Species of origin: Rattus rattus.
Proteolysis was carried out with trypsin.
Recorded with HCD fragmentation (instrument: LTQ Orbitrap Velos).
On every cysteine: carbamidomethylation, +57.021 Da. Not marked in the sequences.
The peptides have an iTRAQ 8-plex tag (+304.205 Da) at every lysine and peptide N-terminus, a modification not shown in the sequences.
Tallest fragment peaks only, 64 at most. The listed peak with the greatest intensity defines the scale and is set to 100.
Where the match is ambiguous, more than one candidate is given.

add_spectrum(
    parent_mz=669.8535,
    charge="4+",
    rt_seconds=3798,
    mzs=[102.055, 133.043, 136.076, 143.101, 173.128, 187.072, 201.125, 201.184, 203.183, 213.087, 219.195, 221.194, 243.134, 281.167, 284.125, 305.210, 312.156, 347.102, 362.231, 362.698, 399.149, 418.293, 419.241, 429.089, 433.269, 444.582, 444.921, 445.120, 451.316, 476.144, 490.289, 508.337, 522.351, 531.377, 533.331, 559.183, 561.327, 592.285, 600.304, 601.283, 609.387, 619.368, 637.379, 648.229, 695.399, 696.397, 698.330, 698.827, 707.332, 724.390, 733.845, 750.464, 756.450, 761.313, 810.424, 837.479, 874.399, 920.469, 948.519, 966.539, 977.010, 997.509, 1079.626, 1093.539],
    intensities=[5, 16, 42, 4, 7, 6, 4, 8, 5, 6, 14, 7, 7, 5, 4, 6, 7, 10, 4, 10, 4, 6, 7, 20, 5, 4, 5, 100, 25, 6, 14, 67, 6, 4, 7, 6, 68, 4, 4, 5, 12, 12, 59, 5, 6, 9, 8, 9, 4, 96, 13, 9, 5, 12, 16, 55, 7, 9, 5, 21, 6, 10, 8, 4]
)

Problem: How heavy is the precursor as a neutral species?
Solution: That works out to 2675.385 Da: (m/z − 1.00728) × 4.

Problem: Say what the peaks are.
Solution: 102.055 -> E immonium, 133.043 -> C(cam) immonium, 136.076 -> Y immonium, 173.128 -> internal-SI-CO, 187.072 -> internal-GE, 201.125 -> internal-SI, 243.134 -> internal-IE, 305.210 -> intact tag, 347.102 -> internal-CGE, 362.231 -> b1, 433.269 -> b2, 451.316 -> y1, 476.144 -> internal-CGEE, 490.289 -> b3, 508.337 -> y2, 533.331 -> a4, 561.327 -> b4, 619.368 -> y3-H2O, 637.379 -> y3, 696.397 -> a5, 724.390 -> b5, 750.464 -> y4, 837.479 -> b6, 920.469 -> y14^2+, 948.519 -> y6-H2O, 966.539 -> y6, 977.010 -> y15^2+, 997.509 -> b7, 1079.626 -> y7

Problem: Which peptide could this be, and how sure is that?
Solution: GAGAYICGEETALIESIEGK
ID confidence: 0.99

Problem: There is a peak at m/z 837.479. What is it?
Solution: The peak at m/z 837.479 comes from b6, that is, the first 6 residues (GAGAYI), charge 1+.

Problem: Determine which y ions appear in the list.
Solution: y1, y2, y3, y4, y6, y7, y14 and y15.